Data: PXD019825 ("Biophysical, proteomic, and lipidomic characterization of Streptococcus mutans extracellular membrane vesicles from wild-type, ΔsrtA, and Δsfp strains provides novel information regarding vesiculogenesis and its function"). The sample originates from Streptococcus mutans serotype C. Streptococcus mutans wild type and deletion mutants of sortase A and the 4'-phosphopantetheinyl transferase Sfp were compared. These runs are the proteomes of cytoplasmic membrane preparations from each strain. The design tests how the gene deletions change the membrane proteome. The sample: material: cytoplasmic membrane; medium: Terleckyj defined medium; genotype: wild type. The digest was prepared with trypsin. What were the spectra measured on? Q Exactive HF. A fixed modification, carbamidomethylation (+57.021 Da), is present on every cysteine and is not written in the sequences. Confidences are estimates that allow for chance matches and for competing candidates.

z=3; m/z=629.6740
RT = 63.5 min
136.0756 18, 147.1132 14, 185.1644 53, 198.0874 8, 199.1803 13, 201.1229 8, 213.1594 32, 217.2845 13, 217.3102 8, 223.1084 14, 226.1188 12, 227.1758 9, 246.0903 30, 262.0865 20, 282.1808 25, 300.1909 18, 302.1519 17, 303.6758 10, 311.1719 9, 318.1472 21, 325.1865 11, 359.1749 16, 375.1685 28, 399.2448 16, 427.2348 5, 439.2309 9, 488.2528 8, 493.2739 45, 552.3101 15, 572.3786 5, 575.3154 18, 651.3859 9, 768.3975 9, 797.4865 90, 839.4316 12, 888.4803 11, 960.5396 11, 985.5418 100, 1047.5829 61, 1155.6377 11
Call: M(+15.99)NLLIMGLPGAGKGTQAAK - 0.75; or MNLLIM(+15.99)GLPGAGKGTQAAK - 0.10
The fragments leave the site open.
Protein match: Adenylate kinase (adk, Q8DS33)
Location: 1-19
Organism: Streptococcus mutans
Neutral mass: 1886.000 Da
Annotated peaks (top candidate):
mz,ion
147.1132,y1 +K
575.3154,y6
888.4803,y10
985.5418,y11 +P
493.2739,y11++
1155.6377,y13 +GL
262.0865,b2 +M(+15.99)N
375.1685,b3 +L
488.2528,b4 +L
201.1229,y2-NH3
198.0874,b2-CH4SO
311.1719,b3-CH4SO
226.1188,int PGA
302.1519,int IMG
325.1865,int GLPG
Looks chimeric with: VLSYPQVNIVK (2+), giving b2 213.1594, b3 300.1909, y5 572.3786, y7 797.4865, y9 1047.5829